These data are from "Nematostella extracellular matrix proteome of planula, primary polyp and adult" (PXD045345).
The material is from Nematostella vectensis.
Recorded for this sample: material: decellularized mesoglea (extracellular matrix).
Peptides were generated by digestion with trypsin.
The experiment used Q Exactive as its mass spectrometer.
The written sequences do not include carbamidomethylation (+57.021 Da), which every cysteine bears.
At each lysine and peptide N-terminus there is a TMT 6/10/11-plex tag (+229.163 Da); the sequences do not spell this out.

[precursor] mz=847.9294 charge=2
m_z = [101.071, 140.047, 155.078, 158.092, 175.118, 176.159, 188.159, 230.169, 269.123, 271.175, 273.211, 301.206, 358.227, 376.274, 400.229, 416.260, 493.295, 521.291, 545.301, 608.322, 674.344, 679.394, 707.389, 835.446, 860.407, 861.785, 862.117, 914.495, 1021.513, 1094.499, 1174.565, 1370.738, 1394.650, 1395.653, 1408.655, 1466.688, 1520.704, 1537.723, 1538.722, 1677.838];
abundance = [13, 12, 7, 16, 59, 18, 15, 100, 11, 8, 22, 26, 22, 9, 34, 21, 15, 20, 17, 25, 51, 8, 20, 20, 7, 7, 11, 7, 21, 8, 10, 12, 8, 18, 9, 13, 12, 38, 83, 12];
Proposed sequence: AGYSVQADEEQLR, probability 0.99
Theoretical neutral mass: 1693.8474 Da | Mass error: -1.9 ppm | Cleavages seen: 10 of 12 | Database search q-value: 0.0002 | From protein: 54 kDa nucleoporin (NEMVEDRAFT_v1g165839, A7S346) | Species: Nematostella vectensis
Peak identities: 101.071 imm. Q, 158.092 y1-NH3, 175.118 y1, 230.169 whole tag, 271.175 y2-NH3, 273.211 a1, 301.206 b1, 358.227 b2, 416.260 y3, 493.295 a3, 521.291 b3, 545.301 y4, 608.322 b4, 674.344 y5, 679.394 a5, 707.389 b5, 835.446 b6, 860.407 y7, 1021.513 b8, 1174.565 y10, 1394.650 y12